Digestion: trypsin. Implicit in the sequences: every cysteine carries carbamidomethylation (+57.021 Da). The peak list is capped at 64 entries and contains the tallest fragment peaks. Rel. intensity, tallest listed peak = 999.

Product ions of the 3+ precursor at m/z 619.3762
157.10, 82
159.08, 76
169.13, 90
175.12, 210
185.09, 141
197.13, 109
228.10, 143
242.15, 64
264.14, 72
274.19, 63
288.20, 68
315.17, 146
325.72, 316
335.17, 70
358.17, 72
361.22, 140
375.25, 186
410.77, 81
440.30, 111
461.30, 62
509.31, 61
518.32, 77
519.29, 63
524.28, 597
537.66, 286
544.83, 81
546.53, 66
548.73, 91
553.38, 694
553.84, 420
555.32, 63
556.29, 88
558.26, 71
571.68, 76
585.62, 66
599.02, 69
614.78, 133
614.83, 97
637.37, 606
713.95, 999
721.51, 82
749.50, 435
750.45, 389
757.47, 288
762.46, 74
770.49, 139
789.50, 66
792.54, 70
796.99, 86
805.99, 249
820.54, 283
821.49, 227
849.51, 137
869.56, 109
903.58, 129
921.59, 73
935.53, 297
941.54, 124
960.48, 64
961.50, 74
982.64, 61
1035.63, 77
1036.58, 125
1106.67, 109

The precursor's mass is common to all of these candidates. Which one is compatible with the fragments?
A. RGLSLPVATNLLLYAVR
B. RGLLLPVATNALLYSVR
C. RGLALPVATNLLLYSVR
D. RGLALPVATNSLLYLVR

RGLLLPVATNALLYSVR, option B. Matches (b and y ions) = 2 for A, 22 for B, 8 for C and 2 for D.

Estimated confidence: confident, 99%
Explained peaks: y1 175.12, y2 274.19, y3 361.22, y4 524.28, y5 637.37, y6 750.45, y7 821.49, y8 935.53, y9 1036.58, b4 440.30, b5 553.38, b6++ 325.72, b7 749.50, b7++ 375.25, b8 820.54, b8++ 410.77, b9 921.59, b9++ 461.30, b10 1035.63, b10++ 518.32, b11 1106.67, b11++ 553.84, b9-H2O 903.58, b10-H2O++ 509.31, b11-H2O++ 544.83, a7 721.51, a8 792.54, int(PV-CO) 169.13, int(PV) 197.13, int(ATNA) 358.17